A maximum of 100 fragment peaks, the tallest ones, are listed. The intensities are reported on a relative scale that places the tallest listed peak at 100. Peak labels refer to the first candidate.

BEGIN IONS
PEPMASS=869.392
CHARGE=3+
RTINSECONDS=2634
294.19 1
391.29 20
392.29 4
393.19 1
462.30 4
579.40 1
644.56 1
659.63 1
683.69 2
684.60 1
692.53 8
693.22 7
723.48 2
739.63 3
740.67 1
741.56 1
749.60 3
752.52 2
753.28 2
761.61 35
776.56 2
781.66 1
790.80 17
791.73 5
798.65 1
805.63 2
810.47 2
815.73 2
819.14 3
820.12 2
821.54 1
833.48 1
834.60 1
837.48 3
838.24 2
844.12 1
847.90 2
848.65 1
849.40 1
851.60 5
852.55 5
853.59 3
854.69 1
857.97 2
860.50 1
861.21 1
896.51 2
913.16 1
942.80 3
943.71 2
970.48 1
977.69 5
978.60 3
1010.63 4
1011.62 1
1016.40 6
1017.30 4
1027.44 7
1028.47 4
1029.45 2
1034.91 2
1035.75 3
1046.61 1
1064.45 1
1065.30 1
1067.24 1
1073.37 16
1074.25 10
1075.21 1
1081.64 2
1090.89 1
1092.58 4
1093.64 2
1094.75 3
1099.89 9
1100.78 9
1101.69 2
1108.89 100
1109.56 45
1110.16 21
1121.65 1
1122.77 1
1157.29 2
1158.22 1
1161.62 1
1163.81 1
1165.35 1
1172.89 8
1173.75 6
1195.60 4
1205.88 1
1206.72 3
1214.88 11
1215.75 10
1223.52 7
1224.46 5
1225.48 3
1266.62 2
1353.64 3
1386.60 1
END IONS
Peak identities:
391.29: y3
462.30: y4
1027.44: y9
1223.52: y11
1172.89: y21²⁺
977.69: b9
1092.58: b10
790.80: b14²⁺
819.14: b15²⁺
942.80: b17²⁺
1016.40: b18²⁺
1073.37: b19²⁺
1108.89: b20²⁺
1214.88: b22²⁺
1109.56: y10-NH3
692.53: b6 or b12²⁺
1099.89: b20-H2O²⁺ or y20-NH3²⁺
978.60: b9 13C
1028.47: y9 13C
1093.64: b10 13C
1224.46: y11 13C
Call: YVEGDKTALDKYPVGSC(+57.02)FNAPDC(+57.02) (high)
Calculated monoisotopic mass: 2605.1465 Da
Matched intensity: 54%
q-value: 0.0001
Protein match: Nucleotide-diphospho-sugar transferase domain-containing protein (CHLRE_02g111000v5, A8I3B1)
Residues: 301-323
Organism: Chlamydomonas reinhardtii
Stretches of unproven order: Y1-V2, E3-L9, K11-Y12, P13-V14, S16-C17, P21-D22

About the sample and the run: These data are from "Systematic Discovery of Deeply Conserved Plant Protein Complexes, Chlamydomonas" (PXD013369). The biological material was derived from Chlamydomonas reinhardtii. The sample: run type: fraction series; material: whole cells; fraction: 50. Protein digestion was performed with trypsin. Spectra were acquired by CID fragmentation. Fragment masses are of low resolution, good to about 0.5 m/z.